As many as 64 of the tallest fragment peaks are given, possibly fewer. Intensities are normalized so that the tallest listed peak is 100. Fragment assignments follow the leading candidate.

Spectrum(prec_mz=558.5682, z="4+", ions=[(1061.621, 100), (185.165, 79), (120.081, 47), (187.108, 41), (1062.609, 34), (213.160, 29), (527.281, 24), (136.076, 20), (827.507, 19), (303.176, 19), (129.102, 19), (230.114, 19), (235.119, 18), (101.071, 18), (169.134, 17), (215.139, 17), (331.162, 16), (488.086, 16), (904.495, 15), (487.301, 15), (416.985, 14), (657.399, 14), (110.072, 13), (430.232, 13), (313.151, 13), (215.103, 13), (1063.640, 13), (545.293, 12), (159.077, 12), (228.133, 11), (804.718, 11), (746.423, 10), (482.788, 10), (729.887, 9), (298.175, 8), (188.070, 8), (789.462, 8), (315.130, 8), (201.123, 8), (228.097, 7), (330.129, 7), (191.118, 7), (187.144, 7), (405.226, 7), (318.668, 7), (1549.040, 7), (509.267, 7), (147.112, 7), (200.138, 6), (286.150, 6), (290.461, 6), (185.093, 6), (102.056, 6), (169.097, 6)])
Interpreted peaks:
y3: 303.176
y5: 487.301
y7: 657.399
y9: 827.507
y10²⁺: 482.788
y11: 1061.621
b2: 213.160
b6: 545.293
y3-NH3: 286.150
b6-H2O: 527.281
b15-NH3²⁺: 729.887
a2: 185.165
int(AVG): 228.133
int(PVT): 298.175
int(TTQ-H2O): 313.151
int(TTQ): 331.162
int(VPHA): 405.226
int(VTTQ): 430.232
imm(Q): 101.071
imm(H): 110.072
Plausible peptides:
#1 IVTGSSPVTTQVPHAVGIALAGR (good)
Modified residues: none
Elemental formula: C98H167N29O30
Mass error: +0.1 ppm
Cleavages seen: 8 of 22
Protein: 2-oxoisovalerate dehydrogenase subunit alpha (bfmBAA, P37940)
Observed mass: 2230.244 Da

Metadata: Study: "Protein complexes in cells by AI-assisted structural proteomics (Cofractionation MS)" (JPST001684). The sample under study is from Bacillus subtilis subsp. subtilis str. 168. Sample details: strain: 168. Digestion protease: trypsin. MS instrument: Q Exactive.